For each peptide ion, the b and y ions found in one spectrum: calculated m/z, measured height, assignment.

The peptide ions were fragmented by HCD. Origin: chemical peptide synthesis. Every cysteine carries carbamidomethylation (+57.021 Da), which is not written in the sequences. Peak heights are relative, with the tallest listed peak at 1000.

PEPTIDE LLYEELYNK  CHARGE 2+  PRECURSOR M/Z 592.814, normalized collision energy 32
```
147.11 = 60 (y1+)
227.18 = 470 (b2+)
261.16 = 310 (y2+)
390.24 = 30 (b3+)
424.22 = 380 (y3+)
479.73 = 40 (y7++)
519.28 = 20 (b4+)
537.30 = 210 (y4+)
648.32 = 80 (b5+)
666.35 = 320 (y5+)
795.39 = 360 (y6+)
958.45 = 1000 (y7+)
1071.54 = 160 (y8+)
```

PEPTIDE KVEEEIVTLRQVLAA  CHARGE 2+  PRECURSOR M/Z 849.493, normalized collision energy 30
```
161.09 = 50 (y2+)
228.17 = 170 (b2+)
274.18 = 70 (y3+)
357.21 = 180 (b3+)
486.26 = 120 (b4+)
501.30 = 20 (y5+)
599.35 = 130 (b10++)
615.30 = 200 (b5+)
657.40 = 200 (y6+)
663.37 = 350 (b11++)
712.91 = 860 (b12++)
728.38 = 290 (b6+)
769.45 = 1000 (b13++)
770.49 = 210 (y7+)
804.97 = 720 (b14++)
827.45 = 240 (b7+)
871.54 = 640 (y8+)
928.50 = 70 (b8+)
970.60 = 690 (y9+)
1041.58 = 70 (b9+)
1083.69 = 390 (y10+)
1197.68 = 90 (b10+)
1212.73 = 250 (y11+)
1325.74 = 30 (b11+)
1341.77 = 200 (y12+)
1424.81 = 40 (b12+)
1470.82 = 280 (y13+)
1569.88 = 70 (y14+)
```

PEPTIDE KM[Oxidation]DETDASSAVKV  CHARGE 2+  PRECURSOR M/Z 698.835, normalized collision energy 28
```
246.18 = 1000 (y2+)
276.14 = 95 (b2+)
345.25 = 190 (y3+)
391.16 = 95 (b3+)
503.32 = 48 (y5+)
526.71 = 48 (b10++)
590.35 = 95 (y6+)
634.79 = 95 (y12++)
640.30 = 48 (b12++)
661.39 = 190 (y7+)
736.28 = 190 (b6+)
807.32 = 95 (b7+)
877.46 = 95 (y9+)
894.35 = 95 (b8+)
981.38 = 95 (b9+)
1006.51 = 143 (y10+)
1052.42 = 429 (b10+)
1121.53 = 238 (y11+)
1151.49 = 857 (b11+)
1268.57 = 190 (y12+)
```

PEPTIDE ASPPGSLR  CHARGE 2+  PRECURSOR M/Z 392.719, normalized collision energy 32
```
159.08 = 50 (b2+)
175.12 = 150 (y1+)
265.16 = 310 (y5++)
288.20 = 20 (y2+)
313.68 = 330 (y6++)
375.24 = 30 (y3+)
432.26 = 140 (y4+)
529.31 = 1000 (y5+)
626.36 = 200 (y6+)
```

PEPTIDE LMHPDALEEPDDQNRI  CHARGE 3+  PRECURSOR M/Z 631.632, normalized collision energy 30
```
132.10 = 20 (y1+)
288.20 = 30 (y2+)
333.16 = 10 (b6++)
382.19 = 200 (b3+)
389.70 = 30 (b7++)
402.25 = 70 (y3+)
429.21 = 1000 (y7++)
454.22 = 40 (b8++)
493.73 = 20 (y8++)
530.30 = 140 (y4+)
594.27 = 40 (b5+)
645.33 = 200 (y5+)
665.31 = 250 (b6+)
760.36 = 250 (y6+)
778.39 = 320 (b7+)
857.41 = 750 (y7+)
881.40 = 10 (b15++)
907.43 = 340 (b8+)
986.45 = 60 (y8+)
1036.48 = 250 (b9+)
1115.50 = 10 (y9+)
```